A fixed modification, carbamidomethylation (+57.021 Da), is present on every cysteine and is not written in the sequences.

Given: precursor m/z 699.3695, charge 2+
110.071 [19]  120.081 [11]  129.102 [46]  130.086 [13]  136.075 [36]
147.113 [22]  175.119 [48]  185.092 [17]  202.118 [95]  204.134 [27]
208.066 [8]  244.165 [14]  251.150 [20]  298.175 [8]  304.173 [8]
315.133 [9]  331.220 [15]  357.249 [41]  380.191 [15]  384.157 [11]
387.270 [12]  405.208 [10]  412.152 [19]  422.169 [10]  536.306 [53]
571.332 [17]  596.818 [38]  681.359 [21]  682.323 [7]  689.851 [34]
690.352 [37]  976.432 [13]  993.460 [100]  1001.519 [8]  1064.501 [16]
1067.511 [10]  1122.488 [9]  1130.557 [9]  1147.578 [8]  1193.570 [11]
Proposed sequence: LHELTVMQDRR, 0.90
Modified residues: none; Elemental formula: C58H100N20O18S; Calculated mass: 1396.7245 Da; Precursor error: -0.1 ppm; Taxon: Homo sapiens; Observed mass: 1396.724 Da; Order not fixed by the main ion series: L1-H2, L4-D9
Peak assignments: 110.071 is H immonium, 175.119 is y1, 251.150 is b2, 331.220 is y2, 380.191 is b3, 690.352 is p-H2O^2, 1001.519 is y8-NH3, 1067.511 is b9, 1130.557 is y9-NH3, 1147.578 is y9

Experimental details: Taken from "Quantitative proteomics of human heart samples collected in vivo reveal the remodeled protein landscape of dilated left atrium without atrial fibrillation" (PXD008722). Derived from Homo sapiens. Sample conditions: material: right atrium biopsy; clinical group: mitral valve regurgitation; fraction: 3. Proteolytic enzyme: trypsin. Note that the data were acquired on Q Exactive with HCD fragmentation.